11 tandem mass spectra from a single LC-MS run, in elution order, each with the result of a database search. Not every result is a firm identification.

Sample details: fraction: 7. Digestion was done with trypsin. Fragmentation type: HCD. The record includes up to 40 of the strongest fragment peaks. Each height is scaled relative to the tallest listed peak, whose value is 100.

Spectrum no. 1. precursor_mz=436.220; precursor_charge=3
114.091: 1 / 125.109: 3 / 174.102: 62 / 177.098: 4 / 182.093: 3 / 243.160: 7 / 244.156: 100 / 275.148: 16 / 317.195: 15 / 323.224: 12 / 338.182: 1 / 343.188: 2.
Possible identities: no peptide assigned

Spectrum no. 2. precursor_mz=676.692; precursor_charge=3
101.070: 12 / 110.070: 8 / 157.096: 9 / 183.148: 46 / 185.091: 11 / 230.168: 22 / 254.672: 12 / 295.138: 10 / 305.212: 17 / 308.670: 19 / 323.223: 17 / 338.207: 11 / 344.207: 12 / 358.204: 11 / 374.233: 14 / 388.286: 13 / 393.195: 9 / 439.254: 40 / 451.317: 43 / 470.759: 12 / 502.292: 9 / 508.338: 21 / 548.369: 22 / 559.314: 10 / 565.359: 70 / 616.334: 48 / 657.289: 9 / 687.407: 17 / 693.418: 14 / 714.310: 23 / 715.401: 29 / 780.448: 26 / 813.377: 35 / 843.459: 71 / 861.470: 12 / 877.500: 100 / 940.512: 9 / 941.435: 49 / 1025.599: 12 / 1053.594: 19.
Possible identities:
1. (+304.21)-S(+79.97)QGGVQPIPSQGGK(+304.21) (99%)
Backbone bonds with an ion: 10 of 13
Assigned peaks: imm. Q at 101.070; internal-GV at 157.096; internal-PS at 185.091; y2(2+) at 254.672; tag ion at 305.212; y6(2+) at 439.254; y1 at 451.317; b2-H3PO4 at 502.292; y2 at 508.338; b3-H3PO4 at 559.314; y3 at 565.359; b4-H3PO4 at 616.334; b3 at 657.289; y4 at 693.418; b4 at 714.310; b5-H3PO4 at 715.401; y5 at 780.448; b5 at 813.377; b6-H3PO4 at 843.459; y6 at 877.500; b7-H3PO4 at 940.512; b6 at 941.435; b8-H3PO4 at 1053.594

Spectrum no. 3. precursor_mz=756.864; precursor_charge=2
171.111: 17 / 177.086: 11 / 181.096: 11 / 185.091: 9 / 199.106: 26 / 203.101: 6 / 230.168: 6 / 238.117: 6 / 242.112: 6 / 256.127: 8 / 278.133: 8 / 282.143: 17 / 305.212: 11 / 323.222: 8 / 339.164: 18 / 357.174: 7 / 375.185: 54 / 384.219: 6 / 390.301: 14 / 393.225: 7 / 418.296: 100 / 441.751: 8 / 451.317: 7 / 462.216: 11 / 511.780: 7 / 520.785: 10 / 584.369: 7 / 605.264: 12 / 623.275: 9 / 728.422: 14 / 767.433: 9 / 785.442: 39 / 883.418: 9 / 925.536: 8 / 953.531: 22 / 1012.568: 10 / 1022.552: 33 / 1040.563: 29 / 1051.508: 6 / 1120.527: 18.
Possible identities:
1. (+304.21)-LPSGS(+79.97)GPASPTTG (55%)
2. (+304.21)-LPS(+79.97)GSGPASPTTG (45%)
The site of the modification is ambiguous.
Assigned peaks (best match): internal-PT-CO at 171.111; y2 at 177.086; internal-PT-H2O at 181.096; internal-PS at 185.091; internal-PT at 199.106; internal-TT at 203.101; internal-PAS-H2O at 238.117; internal-PSG at 242.112; internal-PAS at 256.127; y3 at 278.133; tag ion at 305.212; y4-H2O at 357.174; y4 at 375.185; a1 at 390.301; b1 at 418.296; y5 at 462.216; b3-H2O at 584.369; b5-H3PO4 at 728.422; b6-H3PO4 at 785.442; b6 at 883.418; b8-H3PO4 at 953.531; b9-H3PO4 at 1040.563; b8 at 1051.508; b9-H2O at 1120.527

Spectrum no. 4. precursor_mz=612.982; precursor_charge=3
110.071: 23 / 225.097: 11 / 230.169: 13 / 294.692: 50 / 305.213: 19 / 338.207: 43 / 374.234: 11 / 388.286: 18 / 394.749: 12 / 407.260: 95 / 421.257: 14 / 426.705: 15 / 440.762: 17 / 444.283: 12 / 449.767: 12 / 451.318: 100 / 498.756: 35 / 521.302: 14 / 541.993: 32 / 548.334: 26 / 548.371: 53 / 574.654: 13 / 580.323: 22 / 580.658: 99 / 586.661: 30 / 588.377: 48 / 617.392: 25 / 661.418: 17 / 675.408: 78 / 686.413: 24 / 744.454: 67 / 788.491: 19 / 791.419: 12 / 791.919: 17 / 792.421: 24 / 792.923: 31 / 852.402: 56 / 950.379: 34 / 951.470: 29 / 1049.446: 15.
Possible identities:
1. (+304.21)-S(+79.97)FSEDVISHK(+304.21) (90%)
2. (+304.21)-SFS(+79.97)EDVISHK(+304.21) (10%)
The site of the modification is ambiguous.
Backbone bonds with an ion: 5 of 9
Assigned peaks (best match): imm. H at 110.071; internal-SH at 225.097; y2(2+) at 294.692; tag ion at 305.213; y3(2+) at 338.207; y4(2+) at 394.749; y5(2+) at 444.283; y1 at 451.318; b2-H3PO4 at 521.302; precursor-H3PO4(3+) at 580.323; y2 at 588.377; y3 at 675.408; y4 at 788.491; b5-H3PO4 at 852.402; b5 at 950.379; b6-H3PO4 at 951.470; b6 at 1049.446

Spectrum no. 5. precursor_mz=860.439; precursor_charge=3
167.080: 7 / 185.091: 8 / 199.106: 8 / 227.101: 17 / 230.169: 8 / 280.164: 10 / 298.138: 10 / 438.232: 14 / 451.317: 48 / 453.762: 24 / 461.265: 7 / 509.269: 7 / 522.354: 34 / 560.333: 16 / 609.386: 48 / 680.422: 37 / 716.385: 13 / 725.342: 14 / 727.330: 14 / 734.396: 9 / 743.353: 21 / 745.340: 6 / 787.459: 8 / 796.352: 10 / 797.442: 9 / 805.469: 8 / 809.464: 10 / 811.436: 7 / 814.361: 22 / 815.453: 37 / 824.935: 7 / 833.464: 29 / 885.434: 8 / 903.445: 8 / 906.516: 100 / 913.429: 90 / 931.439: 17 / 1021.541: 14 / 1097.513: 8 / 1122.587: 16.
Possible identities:
1. (+304.21)-SS(+79.97)VSSVPSLGTATDPEASAK(+304.21) (75%)
2. (+304.21)-S(+79.97)SVSSVPSLGTATDPEASAK(+304.21) (20%)
The site of the modification is ambiguous.
Assigned peaks (best match): internal-PS-H2O at 167.080; internal-PS at 185.091; internal-PE-CO at 199.106; internal-PE at 227.101; internal-PEA at 298.138; y1 at 451.317; y6(2+) at 453.762; b2-H3PO4 at 461.265; y2 at 522.354; b3-H3PO4 at 560.333; y3 at 609.386; y4 at 680.422; b4-H2O at 727.330; b5-H3PO4 at 734.396; b4 at 745.340; y5 at 809.464; b5-H2O at 814.361; y14(2+) at 824.935; b6-H3PO4 at 833.464; a6 at 903.445; y6 at 906.516; b6-H2O at 913.429; b6 at 931.439; y7 at 1021.541; b8-H2O at 1097.513; y8 at 1122.587

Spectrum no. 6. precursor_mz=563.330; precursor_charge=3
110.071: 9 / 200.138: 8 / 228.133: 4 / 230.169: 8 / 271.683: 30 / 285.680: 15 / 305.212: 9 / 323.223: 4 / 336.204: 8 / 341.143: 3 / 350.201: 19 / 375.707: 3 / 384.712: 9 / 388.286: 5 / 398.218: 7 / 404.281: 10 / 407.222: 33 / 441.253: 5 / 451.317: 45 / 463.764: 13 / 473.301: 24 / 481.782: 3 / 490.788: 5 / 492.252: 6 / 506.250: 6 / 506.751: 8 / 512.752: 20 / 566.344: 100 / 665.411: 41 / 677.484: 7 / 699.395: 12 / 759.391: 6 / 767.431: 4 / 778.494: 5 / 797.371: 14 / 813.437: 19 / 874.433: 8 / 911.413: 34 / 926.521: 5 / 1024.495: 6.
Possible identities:
1. (+304.21)-VY(+79.97)VQHLLK(+304.21) (55%)
Assigned peaks: imm. H at 110.071; tag ion at 305.212; b1 at 404.281; y1 at 451.317; b5(2+) at 506.250; b5(2+) 13C at 506.751; y3 at 677.484; b4 at 874.433

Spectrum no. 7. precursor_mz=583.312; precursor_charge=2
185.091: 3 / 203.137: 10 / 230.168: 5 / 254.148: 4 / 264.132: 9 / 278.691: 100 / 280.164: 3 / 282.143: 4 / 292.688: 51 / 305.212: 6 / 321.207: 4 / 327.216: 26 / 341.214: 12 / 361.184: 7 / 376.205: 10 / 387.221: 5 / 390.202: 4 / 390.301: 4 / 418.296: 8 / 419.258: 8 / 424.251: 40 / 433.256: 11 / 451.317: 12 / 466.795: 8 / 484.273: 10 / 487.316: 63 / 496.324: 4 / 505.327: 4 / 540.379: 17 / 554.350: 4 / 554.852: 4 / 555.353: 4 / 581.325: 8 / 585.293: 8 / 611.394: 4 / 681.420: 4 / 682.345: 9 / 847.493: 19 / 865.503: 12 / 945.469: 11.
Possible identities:
1. (+304.21)-LS(+79.97)PPPSLA (99%)
Backbone bonds with an ion: 5 of 7
Assigned peaks: y2 at 203.137; internal-PPS-H2O at 264.132; internal-PPS at 282.143; tag ion at 305.212; y4 at 387.221; a1 at 390.301; b1 at 418.296; y5 at 484.273; b2-H3PO4 at 487.316; y6 at 581.325; b2 at 585.293; b4-H3PO4 at 681.420; b3 at 682.345; b6-H3PO4 at 865.503; b6-H2O at 945.469

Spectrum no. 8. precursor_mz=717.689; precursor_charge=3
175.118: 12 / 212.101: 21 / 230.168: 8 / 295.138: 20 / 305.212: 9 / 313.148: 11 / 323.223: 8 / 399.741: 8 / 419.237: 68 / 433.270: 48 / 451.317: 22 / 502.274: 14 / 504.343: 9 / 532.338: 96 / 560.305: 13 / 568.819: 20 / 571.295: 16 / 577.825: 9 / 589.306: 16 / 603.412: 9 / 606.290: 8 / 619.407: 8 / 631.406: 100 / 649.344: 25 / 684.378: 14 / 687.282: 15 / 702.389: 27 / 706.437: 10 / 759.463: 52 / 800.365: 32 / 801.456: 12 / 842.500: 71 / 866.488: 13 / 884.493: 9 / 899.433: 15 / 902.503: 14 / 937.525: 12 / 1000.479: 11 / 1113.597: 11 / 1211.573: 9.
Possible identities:
1. (+304.21)-QVVQT(+79.97)PNTVLST(+79.97)PFR (98%)
Backbone bonds with an ion: 11 of 14
Assigned peaks: y1 at 175.118; internal-PN at 212.101; internal-PNT-H2O at 295.138; tag ion at 305.212; internal-PNT at 313.148; y3 at 419.237; b1 at 433.270; y4-H3PO4 at 502.274; a2 at 504.343; b2 at 532.338; y5-H3PO4 at 589.306; a3 at 603.412; y10(2+) at 606.290; b3 at 631.406; y5 at 687.282; y6-H3PO4 at 702.389; b4 at 759.463; y6 at 800.365; y7-H3PO4 at 801.456; b5-H3PO4 at 842.500; y7 at 899.433; y8-H3PO4 at 902.503; y8 at 1000.479; y10-H3PO4 at 1113.597; y10 at 1211.573

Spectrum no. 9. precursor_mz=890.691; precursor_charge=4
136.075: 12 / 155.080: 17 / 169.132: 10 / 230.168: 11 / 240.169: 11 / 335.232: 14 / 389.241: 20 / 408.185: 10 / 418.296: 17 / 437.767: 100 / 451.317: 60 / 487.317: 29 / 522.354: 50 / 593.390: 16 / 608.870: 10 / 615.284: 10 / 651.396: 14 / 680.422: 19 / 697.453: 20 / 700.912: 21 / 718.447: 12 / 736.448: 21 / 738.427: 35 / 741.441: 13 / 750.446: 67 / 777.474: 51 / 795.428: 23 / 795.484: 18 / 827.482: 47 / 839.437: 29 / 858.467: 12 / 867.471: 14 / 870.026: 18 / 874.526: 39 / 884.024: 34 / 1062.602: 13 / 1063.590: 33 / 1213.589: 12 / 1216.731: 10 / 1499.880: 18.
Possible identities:
1. (+304.21)-LS(+79.97)PIM(+15.99)TEQDDLGDGDVHSLVYPPSAAK(+304.21) (90%)
Backbone bonds with an ion: 8 of 26
Assigned peaks: imm. Y at 136.075; y5(2+) at 389.241; b1 at 418.296; y6(2+) at 437.767; y1 at 451.317; b2-H3PO4 at 487.317; y2 at 522.354; y3 at 593.390; y4 at 680.422; b4-H3PO4 at 697.453; y5 at 777.474; b4 at 795.428; y6 at 874.526

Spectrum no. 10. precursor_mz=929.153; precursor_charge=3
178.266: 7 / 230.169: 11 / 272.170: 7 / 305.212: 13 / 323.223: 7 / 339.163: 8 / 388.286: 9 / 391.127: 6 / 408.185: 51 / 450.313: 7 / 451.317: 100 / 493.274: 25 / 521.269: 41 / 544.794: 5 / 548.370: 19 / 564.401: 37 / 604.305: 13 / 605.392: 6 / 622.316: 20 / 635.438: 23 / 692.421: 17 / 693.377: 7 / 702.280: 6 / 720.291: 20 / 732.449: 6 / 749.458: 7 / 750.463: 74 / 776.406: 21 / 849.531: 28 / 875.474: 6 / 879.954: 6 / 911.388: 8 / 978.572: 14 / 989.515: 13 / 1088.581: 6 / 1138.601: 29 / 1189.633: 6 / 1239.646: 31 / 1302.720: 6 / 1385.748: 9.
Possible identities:
1. (+304.21)-GEGLDVNVTLPEGDIS(+79.97)ISGPK(+304.21) (98%)
Backbone bonds with an ion: 10 of 20
Assigned peaks: tag ion at 305.212; y1 at 451.317; y2 at 548.370; y3 at 605.392; y4 at 692.421; y11-H3PO4(2+) at 693.377; b5 at 776.406; b6 at 875.474; b7 at 989.515; b8 at 1088.581; b9 at 1189.633; b10 at 1302.720; y11-H3PO4 at 1385.748

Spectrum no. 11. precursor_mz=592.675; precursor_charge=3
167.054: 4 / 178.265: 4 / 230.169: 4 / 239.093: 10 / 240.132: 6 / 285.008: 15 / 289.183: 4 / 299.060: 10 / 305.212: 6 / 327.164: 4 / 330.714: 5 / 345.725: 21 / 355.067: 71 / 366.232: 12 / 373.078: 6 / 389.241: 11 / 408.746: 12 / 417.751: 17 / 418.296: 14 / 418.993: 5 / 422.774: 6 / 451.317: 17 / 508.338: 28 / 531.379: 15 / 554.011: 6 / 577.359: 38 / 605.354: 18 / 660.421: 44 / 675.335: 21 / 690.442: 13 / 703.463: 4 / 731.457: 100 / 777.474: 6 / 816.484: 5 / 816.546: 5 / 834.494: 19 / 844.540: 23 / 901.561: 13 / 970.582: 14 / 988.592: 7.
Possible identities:
1. (+304.21)-LLEAIGSLS(+79.97)GK(+304.21) (99%)
Backbone bonds with an ion: 10 of 10
Assigned peaks: y3-H3PO4(2+) at 289.183; tag ion at 305.212; y4-H3PO4(2+) at 345.725; y5-H3PO4(2+) at 389.241; y6-H3PO4(2+) at 417.751; b1 at 418.296; y1 at 451.317; y2 at 508.338; b2 at 531.379; y3-H3PO4 at 577.359; b3 at 660.421; y3 at 675.335; y4-H3PO4 at 690.442; a4 at 703.463; b4 at 731.457; y5-H3PO4 at 777.474; a5 at 816.546; y6-H3PO4 at 834.494; b5 at 844.540; b6 at 901.561; b7-H2O at 970.582; b7 at 988.592